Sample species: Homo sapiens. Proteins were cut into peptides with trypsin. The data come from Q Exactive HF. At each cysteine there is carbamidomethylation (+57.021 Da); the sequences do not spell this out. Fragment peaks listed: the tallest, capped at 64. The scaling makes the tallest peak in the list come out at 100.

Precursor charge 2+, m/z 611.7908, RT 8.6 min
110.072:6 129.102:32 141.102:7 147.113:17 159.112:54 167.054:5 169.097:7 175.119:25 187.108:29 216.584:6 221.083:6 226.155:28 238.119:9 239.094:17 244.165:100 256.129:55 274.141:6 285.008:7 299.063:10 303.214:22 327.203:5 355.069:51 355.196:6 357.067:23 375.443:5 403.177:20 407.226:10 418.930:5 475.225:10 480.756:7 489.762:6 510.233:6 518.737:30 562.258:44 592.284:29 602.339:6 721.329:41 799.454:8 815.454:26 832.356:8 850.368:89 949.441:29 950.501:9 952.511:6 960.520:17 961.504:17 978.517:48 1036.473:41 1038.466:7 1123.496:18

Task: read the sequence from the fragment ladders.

The precursor m/z of 611.7908 at charge 2+ translates to a neutral mass of 1221.567 Da.

Start at 19.018 (water plus a proton) and follow the y series from the C-terminus:
y1 175.119: +156.101 = R
y2 303.214: +128.095 = K
y4 592.284: +289.070 = a mass that would fit C(+57.02) + E
y5 721.329: +129.045 = E
y6 850.368: +129.039 = E
y7 949.441: +99.073 = V
y8 1036.473: +87.032 = S
y9 1123.496: +87.023 = S
Step from the final y ion to the whole peptide (MH+): 99.08 = V

The b series is read from the N-terminus and starts from a proton (1.007):
b2 187.108: +186.101 = a mass that would fit S + V
b3 274.141: +87.033 = S

Combined: VSSVEE[289.070 Da]KR. These steps give only the mass of each gap.

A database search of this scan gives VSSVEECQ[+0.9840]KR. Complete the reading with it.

- C[+57.0215]Q[+0.9840]: calculated 289.073, observed 289.070
Total: 1221.566 Da calculated, 1221.567 Da from the precursor.

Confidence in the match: 99%
Peak identities: a2 = 159.11, b2-H2O = 169.10, y1 = 175.12, b2 = 187.11, b3-H2O = 256.13, b3 = 274.14, y2 = 303.21, b4-H2O = 355.20, y7 2+ = 475.23, y8 2+ = 518.74, y9 2+ = 562.26, y4 = 592.28, y5 = 721.33, y6-H2O = 832.36, y6 = 850.37, y7 = 949.44, y8 = 1036.47, y9 = 1123.50